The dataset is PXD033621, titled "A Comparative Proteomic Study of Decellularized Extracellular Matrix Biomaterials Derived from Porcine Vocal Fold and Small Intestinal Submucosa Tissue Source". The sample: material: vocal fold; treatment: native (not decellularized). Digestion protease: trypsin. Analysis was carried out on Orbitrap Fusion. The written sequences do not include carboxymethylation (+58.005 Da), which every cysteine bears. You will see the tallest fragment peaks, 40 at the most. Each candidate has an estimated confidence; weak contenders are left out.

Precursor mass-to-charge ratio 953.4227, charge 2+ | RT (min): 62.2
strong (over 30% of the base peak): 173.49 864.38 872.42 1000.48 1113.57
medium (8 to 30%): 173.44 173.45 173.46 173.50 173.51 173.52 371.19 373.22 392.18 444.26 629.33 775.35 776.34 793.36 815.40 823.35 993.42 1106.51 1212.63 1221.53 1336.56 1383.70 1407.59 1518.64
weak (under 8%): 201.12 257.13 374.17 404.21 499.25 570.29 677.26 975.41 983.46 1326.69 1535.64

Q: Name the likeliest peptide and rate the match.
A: LEQQADDLEGCLEQEK
Confidence: 99%

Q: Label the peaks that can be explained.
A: 864.38: y7 | 1336.56: y11 | 1407.59: y12 | 993.42: y8 | 823.35: y14-H2O++ | 1221.53: y10 | 1106.51: y9 | 371.19: b3 | 570.29: b5 | 499.25: b4 | 975.41: y8-H2O | 404.21: y3
Probably co-isolated: EVYMGNVLQGGEGQAPTR (2+, m/z 953.46): 373.22: y3 | 392.18: b3 | 444.26: y4 | 629.33: y6 | 815.40: y8 | 872.42: y9 | 1000.48: y10 | 1113.57: y11 | 1212.63: y12 | 1383.70: y14